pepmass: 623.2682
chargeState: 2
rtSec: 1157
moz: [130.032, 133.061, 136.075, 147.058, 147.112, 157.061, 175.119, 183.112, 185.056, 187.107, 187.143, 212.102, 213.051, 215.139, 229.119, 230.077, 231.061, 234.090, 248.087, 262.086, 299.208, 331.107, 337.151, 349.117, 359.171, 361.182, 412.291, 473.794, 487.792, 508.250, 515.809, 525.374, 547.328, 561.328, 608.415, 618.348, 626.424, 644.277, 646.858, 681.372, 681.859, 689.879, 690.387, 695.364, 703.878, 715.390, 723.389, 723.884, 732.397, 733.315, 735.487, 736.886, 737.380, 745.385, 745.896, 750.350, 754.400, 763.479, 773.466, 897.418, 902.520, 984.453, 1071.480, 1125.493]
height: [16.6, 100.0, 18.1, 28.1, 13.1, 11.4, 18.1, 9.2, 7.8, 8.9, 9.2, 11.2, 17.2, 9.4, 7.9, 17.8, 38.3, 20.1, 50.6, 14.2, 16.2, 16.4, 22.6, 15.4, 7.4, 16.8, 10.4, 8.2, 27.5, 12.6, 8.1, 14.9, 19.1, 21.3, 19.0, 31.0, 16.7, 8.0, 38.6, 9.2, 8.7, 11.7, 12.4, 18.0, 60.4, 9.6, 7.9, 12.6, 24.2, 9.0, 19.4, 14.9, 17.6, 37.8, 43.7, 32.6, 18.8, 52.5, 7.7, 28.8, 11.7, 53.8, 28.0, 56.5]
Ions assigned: 175.119 = y1; 361.182 = y3; 508.250 = y4; 750.350 = y6; 897.418 = y7; 984.453 = y8; 1071.480 = y9; 262.086 = b2; 349.117 = b3; 331.107 = b3-H2O; 147.058 = a1; 234.090 = a2
Putative IDs: {"C(pam)SSFQNFGER": "99%"}
PTMs: propionamide on C1
Elemental formula: C52H76N16O18S
Theoretical neutral mass: 1244.5244 Da
Precursor error: -2.1 ppm
Explained intensity: 21%
Bonds covered: 7 of 9
Measured neutral mass: 1244.522 Da

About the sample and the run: Peptides were produced with trypsin as the protease. Instrument = Orbitrap Exploris 240; fragmentation = HCD.